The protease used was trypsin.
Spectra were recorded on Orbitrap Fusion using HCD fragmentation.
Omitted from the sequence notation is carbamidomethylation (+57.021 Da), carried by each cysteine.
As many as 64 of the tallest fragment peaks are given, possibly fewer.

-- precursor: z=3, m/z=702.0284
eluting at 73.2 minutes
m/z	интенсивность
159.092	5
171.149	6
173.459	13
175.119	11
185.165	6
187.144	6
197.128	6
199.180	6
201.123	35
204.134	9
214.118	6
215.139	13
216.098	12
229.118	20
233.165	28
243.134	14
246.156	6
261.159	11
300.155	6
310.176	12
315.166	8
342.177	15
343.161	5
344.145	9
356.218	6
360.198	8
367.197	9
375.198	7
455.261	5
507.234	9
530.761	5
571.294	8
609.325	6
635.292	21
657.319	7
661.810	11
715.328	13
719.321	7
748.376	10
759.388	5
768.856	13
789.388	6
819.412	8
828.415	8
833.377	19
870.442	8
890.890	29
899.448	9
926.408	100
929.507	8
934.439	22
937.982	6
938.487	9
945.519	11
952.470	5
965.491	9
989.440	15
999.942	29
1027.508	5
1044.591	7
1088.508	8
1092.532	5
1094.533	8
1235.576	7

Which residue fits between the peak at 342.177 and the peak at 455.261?
The residue mass of leucine or isoleucine (L/I) is 113.084, which matches the gap of 113.084.

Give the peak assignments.
- 175.12: y1
- 214.12: b2
- 342.18: b3
- 360.20: y3
- 455.26: b4
- 507.23: y4
- 571.29: y5-CH4SO
- 635.29: y5
- 748.38: y6
- 819.41: y7
- 870.44: y8-CH4SO
- 934.44: y8
- 938.49: b9-H2O

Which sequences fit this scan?
  VNQIGTLTETLDAIQM[+15.9949]ANR: high, 99%

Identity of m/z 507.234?
The ion observed at m/z 507.234 is y4. It represents the last 4 residues (MANR), charge 1+.

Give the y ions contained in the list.
y1, y3, y4, y5, y6, y7 and y8.

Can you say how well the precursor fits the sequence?
Since the calculated m/z is 702.0283, the error works out to +0.2 ppm.